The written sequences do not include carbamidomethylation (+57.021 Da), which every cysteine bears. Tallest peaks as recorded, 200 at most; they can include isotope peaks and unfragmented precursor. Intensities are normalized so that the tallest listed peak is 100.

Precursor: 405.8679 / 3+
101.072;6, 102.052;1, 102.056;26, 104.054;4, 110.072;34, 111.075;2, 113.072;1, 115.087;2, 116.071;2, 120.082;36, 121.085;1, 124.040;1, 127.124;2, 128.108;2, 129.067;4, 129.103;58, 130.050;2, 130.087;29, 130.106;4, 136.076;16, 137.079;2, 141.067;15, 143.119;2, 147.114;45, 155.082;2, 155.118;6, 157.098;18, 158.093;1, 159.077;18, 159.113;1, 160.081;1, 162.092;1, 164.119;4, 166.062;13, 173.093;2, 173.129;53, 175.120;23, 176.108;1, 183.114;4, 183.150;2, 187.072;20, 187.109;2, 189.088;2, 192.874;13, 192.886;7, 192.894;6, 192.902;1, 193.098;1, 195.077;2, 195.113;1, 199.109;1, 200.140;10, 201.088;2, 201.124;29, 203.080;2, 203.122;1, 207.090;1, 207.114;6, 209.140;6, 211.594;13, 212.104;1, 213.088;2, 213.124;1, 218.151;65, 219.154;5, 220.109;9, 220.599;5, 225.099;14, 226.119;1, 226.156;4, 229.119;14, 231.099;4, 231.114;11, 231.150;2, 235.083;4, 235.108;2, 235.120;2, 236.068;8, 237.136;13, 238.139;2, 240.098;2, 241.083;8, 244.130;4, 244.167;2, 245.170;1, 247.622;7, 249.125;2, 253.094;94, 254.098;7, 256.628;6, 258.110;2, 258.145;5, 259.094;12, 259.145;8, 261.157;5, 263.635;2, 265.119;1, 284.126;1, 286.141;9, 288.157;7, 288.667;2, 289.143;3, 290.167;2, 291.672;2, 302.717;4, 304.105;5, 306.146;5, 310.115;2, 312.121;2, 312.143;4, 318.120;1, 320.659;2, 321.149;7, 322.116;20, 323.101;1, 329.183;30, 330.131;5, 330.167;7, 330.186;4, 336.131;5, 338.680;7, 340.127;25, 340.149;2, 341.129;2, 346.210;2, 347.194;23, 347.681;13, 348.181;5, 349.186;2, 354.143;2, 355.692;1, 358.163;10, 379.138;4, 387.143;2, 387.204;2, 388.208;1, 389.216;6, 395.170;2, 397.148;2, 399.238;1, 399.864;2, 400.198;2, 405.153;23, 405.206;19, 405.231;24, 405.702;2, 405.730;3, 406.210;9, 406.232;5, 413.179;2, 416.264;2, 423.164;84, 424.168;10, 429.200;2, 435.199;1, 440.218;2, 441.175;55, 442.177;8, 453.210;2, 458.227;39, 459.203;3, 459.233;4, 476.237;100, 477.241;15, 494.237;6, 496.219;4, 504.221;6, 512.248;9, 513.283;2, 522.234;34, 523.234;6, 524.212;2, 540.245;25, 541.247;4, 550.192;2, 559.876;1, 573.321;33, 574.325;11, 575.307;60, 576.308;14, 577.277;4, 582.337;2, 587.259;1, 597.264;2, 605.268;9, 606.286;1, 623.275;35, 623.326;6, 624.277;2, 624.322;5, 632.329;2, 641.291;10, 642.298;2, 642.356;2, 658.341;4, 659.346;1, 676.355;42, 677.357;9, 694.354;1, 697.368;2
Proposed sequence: N[Deamidated]HSTVTVEEAK
Posterior probability: 99%
Precursor error: +3.3 ppm
Cleavages seen: 9 of 10
Protein: Tripartite motif-containing protein 29 (TRIM29, Q14134)
Location: 254-264
Organism: Homo sapiens
Order not shown by the fragments: N1-H2
Annotated peaks:
m/z 102.056: Imm-E
m/z 110.072: Imm-H
m/z 111.075: Imm-H isotope
m/z 129.103: y1-H2O+
m/z 130.087: y1-NH3+
m/z 130.106: y1-H2O+ isotope
m/z 147.114: y1+
m/z 173.093: int(EA-CO)
m/z 189.088: int(ST)
m/z 200.140: y2-H2O+
m/z 201.088: int(EA)
m/z 201.124: y2-NH3+
m/z 218.151: y2+
m/z 219.154: y2+ isotope
m/z 225.099: a2+
m/z 229.119: int(VE)
m/z 231.099: int(EE-CO)
m/z 235.083: b2-H2O+
m/z 236.068: b2-NH3+
m/z 241.083: int(EE-H2O)
m/z 253.094: b2+
m/z 254.098: b2+ isotope
m/z 259.094: int(EE)
m/z 288.157: y5++
m/z 312.121: int(EEA-H2O)
m/z 312.143: b6-H2O++
m/z 321.149: b6++
m/z 322.116: b3-H2O+
m/z 323.101: b3-NH3+
m/z 329.183: y3-H2O+
m/z 330.131: int(EEA)
m/z 330.167: y3-NH3+
m/z 330.186: y3-H2O+ isotope
m/z 338.680: y6++
m/z 340.127: b3+
m/z 340.149: int(VEE-H2O)
m/z 341.129: b3+ isotope
m/z 347.194: y3+
m/z 358.163: int(VEE)
m/z 399.864: precursor-H2O+++
m/z 400.198: precursor-H2O+++ isotope
m/z 413.179: a4+
m/z 423.164: b4-H2O+
m/z 424.168: b4-H2O+ isotope
m/z 429.200: int(VEEA)
m/z 441.175: b4+
m/z 442.177: b4+ isotope
m/z 458.227: y4-H2O+
m/z 459.233: y4-H2O+ isotope
m/z 476.237: y4+
m/z 477.241: y4+ isotope
m/z 512.248: a5+
m/z 522.234: b5-H2O+
m/z 523.234: b5-H2O+ isotope
m/z 540.245: b5+
m/z 541.247: b5+ isotope
m/z 575.307: y5+
m/z 576.308: y5+ isotope
m/z 641.291: b6+
m/z 642.298: b6+ isotope
m/z 658.341: y6-H2O+
m/z 659.346: y6-H2O+ isotope
m/z 676.355: y6+
m/z 677.357: y6+ isotope

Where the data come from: The sample was prepared from Homo sapiens. Recorded for this sample: material: saliva; clinical group: healthy. Proteolytic enzyme: trypsin. The experiment used HCD for fragmentation.